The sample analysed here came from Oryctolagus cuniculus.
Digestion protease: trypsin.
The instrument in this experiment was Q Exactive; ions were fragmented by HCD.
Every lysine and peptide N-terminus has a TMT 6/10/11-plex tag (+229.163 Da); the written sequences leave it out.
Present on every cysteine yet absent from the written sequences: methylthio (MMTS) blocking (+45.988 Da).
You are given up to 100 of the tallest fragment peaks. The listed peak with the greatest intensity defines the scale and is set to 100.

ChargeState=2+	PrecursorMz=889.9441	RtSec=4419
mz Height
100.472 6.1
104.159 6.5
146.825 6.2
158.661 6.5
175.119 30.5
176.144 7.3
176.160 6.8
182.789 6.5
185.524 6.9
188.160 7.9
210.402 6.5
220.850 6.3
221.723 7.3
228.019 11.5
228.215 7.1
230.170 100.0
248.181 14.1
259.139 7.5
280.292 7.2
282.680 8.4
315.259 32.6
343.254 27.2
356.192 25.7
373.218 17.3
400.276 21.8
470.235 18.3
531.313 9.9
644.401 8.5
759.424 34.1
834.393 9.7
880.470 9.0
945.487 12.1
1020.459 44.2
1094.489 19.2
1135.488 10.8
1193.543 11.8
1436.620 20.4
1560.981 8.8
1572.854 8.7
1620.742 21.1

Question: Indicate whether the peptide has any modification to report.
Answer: No, none to report.

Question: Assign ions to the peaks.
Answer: 175.119 -> y1, 230.170 -> cleaved tag, 259.139 -> y2-NH3, 315.259 -> a1, 343.254 -> b1, 356.192 -> y3-NH3, 373.218 -> y3, 400.276 -> b2, 470.235 -> y4-NH3, 531.313 -> b3, 644.401 -> b4, 759.424 -> b5, 834.393 -> y7, 945.487 -> b7, 1020.459 -> y9, 1094.489 -> b8, 1135.488 -> y10, 1193.543 -> b9, 1436.620 -> y13

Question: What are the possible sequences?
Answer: IGMIDGECVVNPTR
Confidence in the match: very high